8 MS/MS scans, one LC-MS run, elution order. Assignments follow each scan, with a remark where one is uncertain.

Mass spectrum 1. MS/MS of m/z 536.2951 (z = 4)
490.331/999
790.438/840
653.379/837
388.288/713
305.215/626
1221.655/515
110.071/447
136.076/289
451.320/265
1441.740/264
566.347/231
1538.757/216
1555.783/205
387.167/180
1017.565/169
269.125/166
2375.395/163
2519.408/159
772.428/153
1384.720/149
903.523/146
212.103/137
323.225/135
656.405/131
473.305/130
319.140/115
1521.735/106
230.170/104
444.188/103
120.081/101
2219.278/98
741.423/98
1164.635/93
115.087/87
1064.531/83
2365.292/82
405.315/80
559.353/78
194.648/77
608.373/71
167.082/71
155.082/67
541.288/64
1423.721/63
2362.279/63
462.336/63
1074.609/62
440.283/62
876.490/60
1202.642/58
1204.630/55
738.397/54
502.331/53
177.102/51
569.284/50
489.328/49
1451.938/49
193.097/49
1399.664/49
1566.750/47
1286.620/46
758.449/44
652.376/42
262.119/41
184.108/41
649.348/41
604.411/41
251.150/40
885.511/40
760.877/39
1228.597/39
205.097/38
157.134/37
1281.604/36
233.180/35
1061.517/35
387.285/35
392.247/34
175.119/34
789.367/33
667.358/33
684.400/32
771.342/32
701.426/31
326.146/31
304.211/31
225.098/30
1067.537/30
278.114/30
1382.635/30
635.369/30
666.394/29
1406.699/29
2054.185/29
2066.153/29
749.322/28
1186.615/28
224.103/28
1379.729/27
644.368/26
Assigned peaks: 110.071 immonium H, 120.081 immonium F, 136.076 immonium Y, 155.082 internal GP, 177.102 internal GF-CO, 184.108 internal PN-CO, 205.097 internal GF, 212.103 internal PN, 225.098 internal HS, 251.150 internal LH, 262.119 internal FN, 269.125 internal GPN, 278.114 internal GYG, 305.215 tag ion, 319.140 internal GFN, 326.146 internal GPNG, 405.315 a(1), 451.320 y(1), 462.336 a(2), 473.305 b(2)-NH3, 490.331 b(2), 566.347 y(2), 635.369 y(3)-H2O, 653.379 y(3), 684.400 b(4)-NH3, 701.426 b(4), 741.423 b(5)-NH3, 758.449 b(5), 772.428 y(4)-H2O, 790.438 y(4), 885.511 y(5)-H2O, 903.523 y(5), 1017.565 y(6), 1164.635 y(7), 1204.630 y(8)-NH3, 1221.655 y(8), 1384.720 y(9), 1423.721 y(10)-H2O, 1441.740 y(10), 1538.757 y(11)-NH3, 1555.783 y(11)
Candidates, best first: {"(tmtpro)-KGPNGYGFNLHSDK(tmtpro)": "secure, 98%"}
Molecular formula: C84[13C]14H150N22[15N]4O27
Source protein: Na(+)/H(+) exchange regulatory cofactor NHE-RF1 (Nherf1, Q9JJ19)
Taxon: Rattus norvegicus
Observed mass: 2141.151 Da
Residues the ladder does not order: K1-G2

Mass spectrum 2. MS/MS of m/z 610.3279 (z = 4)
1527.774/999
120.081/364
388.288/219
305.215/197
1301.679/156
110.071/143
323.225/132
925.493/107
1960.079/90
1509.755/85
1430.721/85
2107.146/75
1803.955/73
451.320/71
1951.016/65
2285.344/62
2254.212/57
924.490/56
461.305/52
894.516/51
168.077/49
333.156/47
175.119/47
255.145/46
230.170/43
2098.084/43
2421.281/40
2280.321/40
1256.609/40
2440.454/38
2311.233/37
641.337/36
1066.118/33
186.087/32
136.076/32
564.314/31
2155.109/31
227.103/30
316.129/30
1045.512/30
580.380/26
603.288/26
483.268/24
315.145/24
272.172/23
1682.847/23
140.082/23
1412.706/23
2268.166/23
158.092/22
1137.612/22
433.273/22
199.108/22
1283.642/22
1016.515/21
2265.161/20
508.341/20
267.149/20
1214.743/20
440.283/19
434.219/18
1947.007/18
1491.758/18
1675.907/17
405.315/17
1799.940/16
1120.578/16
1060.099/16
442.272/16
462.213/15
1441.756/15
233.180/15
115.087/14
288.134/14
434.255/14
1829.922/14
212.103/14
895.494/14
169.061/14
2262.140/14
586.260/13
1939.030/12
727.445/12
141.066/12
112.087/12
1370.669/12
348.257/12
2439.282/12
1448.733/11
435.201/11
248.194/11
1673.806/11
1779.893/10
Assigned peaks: 112.087 immonium R-NH3, 120.081 immonium F, 136.076 immonium Y, 158.092 a(2), 168.077 b(2)-H2O, 169.061 b(2)-NH3, 175.119 y(1), 186.087 b(2), 255.145 y(2)-NH3, 272.172 y(2), 305.215 tag ion, 315.145 b(3)-H2O, 316.129 b(3)-NH3, 333.156 b(3), 462.213 b(4)-H2O, 483.268 y(4), 603.288 internal PEYGR, 641.337 y(6), 727.445 internal FFK(tmtpro), 894.516 b(5)-H2O, 895.494 b(5)-NH3, 924.490 y(9), 1120.578 y(11)-NH3, 1137.612 y(11), 1283.642 y(12)-NH3, 1301.679 b(8), 1509.755 y(14)-NH3
Candidates, best first: {"QGFFK(tmtpro)PEYGRPSVSAPNPR": "probable, 90%"}
Molecular formula: C105[13C]7H169N29[15N]2O30
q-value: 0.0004
Observed mass: 2437.282 Da
Residues the ladder does not order: Q1-G2, F4-Y8, G9-R10, P11-V13, S14-A15, P16-N17

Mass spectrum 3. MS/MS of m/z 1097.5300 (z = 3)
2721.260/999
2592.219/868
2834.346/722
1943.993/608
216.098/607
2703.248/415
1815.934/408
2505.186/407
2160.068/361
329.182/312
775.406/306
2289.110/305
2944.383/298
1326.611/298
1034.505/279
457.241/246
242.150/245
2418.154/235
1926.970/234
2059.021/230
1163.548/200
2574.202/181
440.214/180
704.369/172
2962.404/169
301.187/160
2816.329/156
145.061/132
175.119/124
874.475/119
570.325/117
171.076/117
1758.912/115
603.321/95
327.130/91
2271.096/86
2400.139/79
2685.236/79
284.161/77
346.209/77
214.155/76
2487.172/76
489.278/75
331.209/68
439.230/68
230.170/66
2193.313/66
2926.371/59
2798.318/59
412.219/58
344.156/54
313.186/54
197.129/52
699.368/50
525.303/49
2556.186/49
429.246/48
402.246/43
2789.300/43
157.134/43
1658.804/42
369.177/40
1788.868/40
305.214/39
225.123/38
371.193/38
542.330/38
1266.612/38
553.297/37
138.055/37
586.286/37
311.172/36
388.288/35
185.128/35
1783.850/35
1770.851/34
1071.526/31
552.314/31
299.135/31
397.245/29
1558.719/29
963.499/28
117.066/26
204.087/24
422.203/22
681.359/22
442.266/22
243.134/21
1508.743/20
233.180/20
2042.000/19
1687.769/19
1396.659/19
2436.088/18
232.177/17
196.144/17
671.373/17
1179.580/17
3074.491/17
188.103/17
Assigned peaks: 117.066 a(2), 145.061 b(2), 157.134 internal AL-CO, 175.119 y(1), 185.128 internal AL, 188.103 a(3), 214.155 internal LQ-CO, 216.098 b(3), 225.123 internal IE-H2O, 242.150 internal LQ, 243.134 internal IE, 301.187 a(4), 305.214 tag ion, 311.172 b(4)-H2O, 313.186 internal ALQ, 329.182 b(4), 331.209 y(3), 371.193 internal QIE, 402.246 y(4), 429.246 a(5), 439.230 b(5)-H2O, 440.214 b(5)-NH3, 457.241 b(5), 489.278 y(5), 542.330 a(6), 552.314 b(6)-H2O, 553.297 b(6)-NH3, 570.325 b(6), 603.321 y(6), 671.373 a(7), 681.359 b(7)-H2O, 699.368 b(7), 704.369 y(7), 775.406 y(8), 874.475 y(9), 963.499 y(15)-H2O^2, 1034.505 y(10), 1071.526 y(17)-H2O^2, 1163.548 y(11), 1326.611 y(12), 1758.912 y(13), 1815.934 y(14), 1926.970 y(15)-NH3, 1943.993 y(15), 2042.000 y(16)-NH3, 2059.021 y(16), 2160.068 y(17), 2271.096 y(18)-H2O, 2289.110 y(18), 2400.139 y(19)-H2O, 2418.154 y(19), 2487.172 y(20)-H2O, 2505.186 y(20), 2574.202 y(21)-H2O, 2592.219 y(21), 2703.248 y(22)-H2O, 2721.260 y(22), 2816.329 y(23)-H2O, 2834.346 y(23), 2944.383 y(24)-H2O, 2962.404 y(24)
Candidates, best first: {"SGALQIESSEETDQGK(tmtpro)YEC(cam)VATNSAGVR": "secure, 99%"}
Molecular formula: C129[13C]7H221N37[15N]2O53S
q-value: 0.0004
Observed mass: 3289.568 Da
Residues the ladder does not order: S1-G2, G26-V27

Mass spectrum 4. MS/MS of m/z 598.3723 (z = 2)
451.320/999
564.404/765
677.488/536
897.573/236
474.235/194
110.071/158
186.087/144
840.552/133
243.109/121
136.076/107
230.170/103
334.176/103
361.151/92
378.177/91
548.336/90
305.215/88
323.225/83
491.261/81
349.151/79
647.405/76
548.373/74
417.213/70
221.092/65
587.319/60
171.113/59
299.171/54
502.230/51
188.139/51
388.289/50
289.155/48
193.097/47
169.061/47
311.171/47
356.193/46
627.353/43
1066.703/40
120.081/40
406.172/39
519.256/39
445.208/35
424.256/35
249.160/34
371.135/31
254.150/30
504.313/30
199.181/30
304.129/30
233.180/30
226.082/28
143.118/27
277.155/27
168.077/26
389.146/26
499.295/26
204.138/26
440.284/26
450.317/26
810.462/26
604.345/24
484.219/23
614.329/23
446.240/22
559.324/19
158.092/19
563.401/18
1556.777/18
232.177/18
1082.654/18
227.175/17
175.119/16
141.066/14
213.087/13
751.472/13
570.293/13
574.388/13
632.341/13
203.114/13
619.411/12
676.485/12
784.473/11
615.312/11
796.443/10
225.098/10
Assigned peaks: 136.076 immonium Y, 143.118 a(2), 158.092 internal GQ-CO, 171.113 b(2), 186.087 internal GQ, 193.097 internal GY-CO, 199.181 internal LI-CO, 221.092 internal GY, 227.175 internal LI, 243.109 internal GQG, 249.160 internal YL-CO, 277.155 internal YL, 299.171 b(3), 305.215 tag ion, 334.176 internal GYL, 349.151 internal QGY, 356.193 b(4), 406.172 internal GQGY, 451.320 y(1), 491.261 a(5), 502.230 b(5)-NH3, 519.256 b(5), 564.404 y(2), 604.345 a(6), 614.329 b(6)-H2O, 615.312 b(6)-NH3, 632.341 b(6), 677.488 y(3), 840.552 y(4), 897.573 y(5), 1082.654 y(7)
Candidates, best first: {"IGQGYLIK(tmtpro)": "secure, 99%"}
Molecular formula: C50[13C]7H95N11[15N]2O14
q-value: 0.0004
Observed mass: 1194.730 Da
Residues the ladder does not order: none

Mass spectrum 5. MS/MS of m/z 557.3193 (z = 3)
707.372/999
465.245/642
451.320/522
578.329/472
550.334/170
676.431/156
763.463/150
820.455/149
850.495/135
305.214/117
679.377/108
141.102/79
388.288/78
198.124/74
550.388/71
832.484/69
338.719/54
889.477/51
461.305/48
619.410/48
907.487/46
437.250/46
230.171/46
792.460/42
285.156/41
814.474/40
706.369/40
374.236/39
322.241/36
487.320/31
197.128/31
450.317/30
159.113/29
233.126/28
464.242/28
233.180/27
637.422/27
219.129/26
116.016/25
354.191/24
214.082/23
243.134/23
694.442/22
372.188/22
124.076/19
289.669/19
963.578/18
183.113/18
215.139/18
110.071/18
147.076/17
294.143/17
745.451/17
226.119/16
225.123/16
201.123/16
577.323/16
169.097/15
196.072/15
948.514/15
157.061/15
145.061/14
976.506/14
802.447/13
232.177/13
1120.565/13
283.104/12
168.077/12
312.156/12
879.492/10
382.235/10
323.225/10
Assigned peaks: no ion series assigned
Candidates, best first: unassigned
Observed mass: 1668.936 Da

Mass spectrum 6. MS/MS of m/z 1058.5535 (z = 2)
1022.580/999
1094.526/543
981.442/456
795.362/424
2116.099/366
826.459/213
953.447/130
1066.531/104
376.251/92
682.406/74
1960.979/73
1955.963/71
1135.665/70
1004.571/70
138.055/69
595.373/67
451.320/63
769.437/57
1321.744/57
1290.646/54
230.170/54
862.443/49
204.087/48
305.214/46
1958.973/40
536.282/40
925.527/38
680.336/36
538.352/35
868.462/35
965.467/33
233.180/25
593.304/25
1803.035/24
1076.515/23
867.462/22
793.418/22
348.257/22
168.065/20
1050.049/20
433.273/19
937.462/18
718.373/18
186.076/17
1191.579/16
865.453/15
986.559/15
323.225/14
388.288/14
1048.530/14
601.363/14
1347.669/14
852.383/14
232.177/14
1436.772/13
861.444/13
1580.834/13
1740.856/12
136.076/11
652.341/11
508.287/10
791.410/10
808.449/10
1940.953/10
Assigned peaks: 305.214 tag ion, 348.257 a(1), 376.251 b(1), 451.320 y(1), 508.287 a(2), 536.282 b(2), 538.352 y(2), 593.304 b(3), 595.373 y(3), 652.341 a(4), 680.336 b(4), 682.406 y(4), 769.437 y(5), 795.362 b(5), 808.449 y(6)-H2O, 826.459 y(6), 925.527 y(7), 953.447 a(6), 981.442 b(6), 1004.571 y(8)-H2O, 1022.580 y(8), 1050.049 precursor-NH3^2, 1066.531 a(7), 1076.515 b(7)-H2O, 1094.526 b(7), 1135.665 y(9), 1191.579 b(8), 1290.646 b(9), 1321.744 y(10), 1347.669 b(10), 1436.772 y(11), 1580.834 y(13), 1740.856 y(14), 2116.099 precursor
Candidates, best first: {"(tmtpro)-AC(cam)GSDWIPVGSSGSK(tmtpro)": "secure, 99%"}
Molecular formula: C79[13C]14H148N20[15N]4O29S
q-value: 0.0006
Source protein: Neurochondrin (Ncdn, O35095)
Taxon: Rattus norvegicus
Observed mass: 2115.092 Da
Cleavage: one end was not made by the enzyme
Residues the ladder does not order: none

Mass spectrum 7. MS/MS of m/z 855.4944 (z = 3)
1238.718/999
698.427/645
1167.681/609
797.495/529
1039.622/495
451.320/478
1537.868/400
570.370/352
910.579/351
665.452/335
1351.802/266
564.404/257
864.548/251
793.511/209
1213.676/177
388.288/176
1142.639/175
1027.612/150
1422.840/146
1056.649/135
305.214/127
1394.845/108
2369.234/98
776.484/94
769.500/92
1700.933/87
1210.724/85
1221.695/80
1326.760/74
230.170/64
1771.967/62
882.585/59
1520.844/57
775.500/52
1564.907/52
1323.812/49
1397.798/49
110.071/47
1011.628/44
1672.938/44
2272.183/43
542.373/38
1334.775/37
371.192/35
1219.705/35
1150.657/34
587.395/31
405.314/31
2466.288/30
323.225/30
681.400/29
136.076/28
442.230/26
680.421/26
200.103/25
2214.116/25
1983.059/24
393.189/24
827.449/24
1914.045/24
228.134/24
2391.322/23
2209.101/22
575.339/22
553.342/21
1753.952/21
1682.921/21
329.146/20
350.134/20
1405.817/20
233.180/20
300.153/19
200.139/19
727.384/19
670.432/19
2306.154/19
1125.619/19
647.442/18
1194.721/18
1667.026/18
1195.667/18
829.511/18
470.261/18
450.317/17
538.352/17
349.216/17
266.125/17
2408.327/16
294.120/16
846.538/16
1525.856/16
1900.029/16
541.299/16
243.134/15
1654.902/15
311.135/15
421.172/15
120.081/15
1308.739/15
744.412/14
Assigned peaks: 110.071 immonium H, 136.076 immonium Y, 200.103 internal QA, 200.139 internal QV-CO, 228.134 internal QV, 243.134 internal LE, 266.125 internal HQ, 305.214 tag ion, 311.135 internal EQA-H2O, 329.146 internal EQA, 350.134 internal ADY, 371.192 internal LEQ, 405.314 a(1), 421.172 internal ADYA, 442.230 internal LEQA, 451.320 y(1), 470.261 internal QVLE, 542.373 a(2), 553.342 b(2)-NH3, 564.404 y(2), 570.370 b(2), 575.339 b(7)-H2O^2, 647.442 y(3)-H2O, 665.452 y(3), 670.432 a(3), 680.421 b(3)-H2O, 681.400 b(3)-NH3, 698.427 b(3), 769.500 a(4), 775.500 y(4)-H2O, 776.484 y(4)-NH3, 793.511 y(4), 797.495 b(4), 846.538 y(5)-H2O, 864.548 y(5), 882.585 a(5), 910.579 b(5), 1011.628 a(6), 1027.612 y(6), 1039.622 b(6), 1125.619 y(7)-NH3, 1142.639 y(7), 1150.657 b(7)-NH3, 1167.681 b(7), 1195.667 y(8)-H2O, 1210.724 a(8), 1213.676 y(8), 1221.695 b(8)-NH3, 1238.718 b(8), 1308.739 y(9)-H2O, 1323.812 a(9), 1326.760 y(9), 1334.775 b(9)-NH3, 1351.802 b(9), 1394.845 a(10), 1397.798 y(10), 1405.817 b(10)-NH3, 1422.840 b(10), 1520.844 b(11)-NH3, 1525.856 y(11), 1537.868 b(11), 1654.902 y(12), 1672.938 a(12), 1682.921 b(12)-H2O, 1700.933 b(12), 1753.952 b(13)-H2O, 1771.967 b(13), 1900.029 b(14), 1983.059 b(15)-H2O
Candidates, best first: {"K(tmtpro)HQVLEQALADYAQTIK(tmtpro)": "secure, 99%"}
Molecular formula: C103[13C]14H192N26[15N]4O33
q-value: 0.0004
Source protein: Spectrin beta chain, non-erythrocytic 2 (Sptbn2, Q9QWN8)
Taxon: Rattus norvegicus
Observed mass: 2563.461 Da
Residues the ladder does not order: K1-H2

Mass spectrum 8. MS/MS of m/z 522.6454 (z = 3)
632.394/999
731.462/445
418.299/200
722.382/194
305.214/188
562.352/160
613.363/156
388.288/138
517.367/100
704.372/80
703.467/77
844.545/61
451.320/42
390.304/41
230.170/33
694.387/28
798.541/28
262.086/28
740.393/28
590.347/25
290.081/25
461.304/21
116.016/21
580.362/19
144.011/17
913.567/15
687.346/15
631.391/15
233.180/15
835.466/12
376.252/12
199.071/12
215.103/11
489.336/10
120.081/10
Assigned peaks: 215.103 internal VD, 305.214 tag ion, 390.304 a(1), 418.299 b(1), 451.320 y(1), 517.367 b(2), 562.352 y(2), 632.394 b(3), 703.467 a(4), 704.372 y(3)-H2O, 722.382 y(3), 731.462 b(4), 835.466 y(4), 844.545 b(5)
Candidates, best first: {"(tmtpro)-LVDVIC(cam)E(-h2o)K(tmtpro)": "probable, 90%"}
Molecular formula: C58[13C]14H122N12[15N]4O19S
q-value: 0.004
Source protein: Ras-related protein Rab-3A (Rab3a, P63012)
Taxon: Rattus norvegicus
Observed mass: 1564.914 Da
Residues the ladder does not order: none

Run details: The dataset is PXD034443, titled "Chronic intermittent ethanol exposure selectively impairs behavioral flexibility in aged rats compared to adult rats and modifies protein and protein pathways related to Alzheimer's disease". Source organism: Rattus norvegicus. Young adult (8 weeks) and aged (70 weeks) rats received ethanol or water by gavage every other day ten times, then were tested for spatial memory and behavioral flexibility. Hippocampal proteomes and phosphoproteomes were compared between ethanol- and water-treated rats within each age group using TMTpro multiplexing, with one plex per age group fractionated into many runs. Digestion enzyme: trypsin. Source instrument: Q Exactive HF.